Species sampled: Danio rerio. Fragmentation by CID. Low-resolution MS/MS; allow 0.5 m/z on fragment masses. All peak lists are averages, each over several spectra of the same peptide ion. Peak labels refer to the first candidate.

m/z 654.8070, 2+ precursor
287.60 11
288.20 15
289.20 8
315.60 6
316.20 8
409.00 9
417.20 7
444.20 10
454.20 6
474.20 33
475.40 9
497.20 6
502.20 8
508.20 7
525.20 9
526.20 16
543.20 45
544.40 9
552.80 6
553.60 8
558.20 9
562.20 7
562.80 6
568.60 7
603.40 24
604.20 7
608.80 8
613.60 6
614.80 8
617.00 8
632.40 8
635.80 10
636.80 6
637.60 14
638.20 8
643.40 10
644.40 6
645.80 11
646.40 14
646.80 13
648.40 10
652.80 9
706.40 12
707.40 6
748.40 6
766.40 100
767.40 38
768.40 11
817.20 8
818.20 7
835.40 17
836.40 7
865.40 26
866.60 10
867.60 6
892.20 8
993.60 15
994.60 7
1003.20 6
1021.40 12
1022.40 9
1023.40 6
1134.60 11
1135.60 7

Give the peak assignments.
y3 +EIR: 417.20
y4 +G: 474.20
y5 +E: 603.40
y6 +Y: 766.40
y7 +V: 865.40
y8 +Q: 993.60
y8++: 497.20
b3 +DAE: 316.20
b4 +Q: 444.20
b5 +V: 543.20
b6 +Y: 706.40
b7 +E: 835.40
b8 +G: 892.20
b9 +E: 1021.40
b10 +I: 1134.60
y6-H2O: 748.40
b5-H2O: 525.20
b5-NH3: 526.20
y2 or a3: 288.20
parent-H2O++: 645.80
y4 13C: 475.40
b6 13C: 707.40
y6 13C: 767.40
b7 13C: 836.40
y7 13C: 866.60
y8 13C: 994.60
b9 13C: 1022.40
b10 13C: 1135.60

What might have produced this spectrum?
DAEQVYEGEIR
Match confidence: high

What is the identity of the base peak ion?
m/z 766.40 is due to y6, that is, the last 6 residues (YEGEIR), charge 1+.

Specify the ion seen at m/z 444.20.
m/z: 444.20 | Ion: b4 | Description: the first 4 residues (DAEQ), charge 1+

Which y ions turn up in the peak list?
y3, y4, y5, y6, y7 and y8.